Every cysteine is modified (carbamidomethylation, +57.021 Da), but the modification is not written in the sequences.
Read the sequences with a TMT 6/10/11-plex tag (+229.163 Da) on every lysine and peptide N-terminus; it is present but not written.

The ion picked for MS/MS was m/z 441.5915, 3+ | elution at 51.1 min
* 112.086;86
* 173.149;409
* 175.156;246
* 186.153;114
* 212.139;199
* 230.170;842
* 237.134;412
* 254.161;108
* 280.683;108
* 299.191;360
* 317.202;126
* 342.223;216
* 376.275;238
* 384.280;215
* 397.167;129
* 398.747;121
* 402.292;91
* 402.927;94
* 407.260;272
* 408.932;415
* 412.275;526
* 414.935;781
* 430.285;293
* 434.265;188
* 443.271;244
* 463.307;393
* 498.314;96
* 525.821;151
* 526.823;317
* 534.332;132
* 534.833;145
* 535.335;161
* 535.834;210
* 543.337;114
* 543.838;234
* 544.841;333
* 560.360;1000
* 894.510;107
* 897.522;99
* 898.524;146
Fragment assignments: 376.275 (y1 +K); 463.307 (y2 +S); 560.360 (y3 +P); 280.683 (y3²⁺); 407.260 (y5²⁺ +PR); 397.167 (b1 +S(+79.97)); 543.337 (y3-NH3); 398.747 (y5-NH3²⁺); 412.275 (b2-H3PO4); 408.932 (prec-H3PO4³⁺); 112.086 (Imm-R-NH3); 230.170 (whole tag)
Assignment: S(+79.97)LPRPSK [50%]; S(+79.97)IPRPSK [50%]
Mass alone cannot separate the I and L versions.
Precursor neutral mass: 1321.753 Da

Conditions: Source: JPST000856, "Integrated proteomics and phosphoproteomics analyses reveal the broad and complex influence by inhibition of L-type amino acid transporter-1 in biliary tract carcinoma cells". Species of origin: Homo sapiens. The enzyme used for digestion was trypsin. Data acquired on Q Exactive.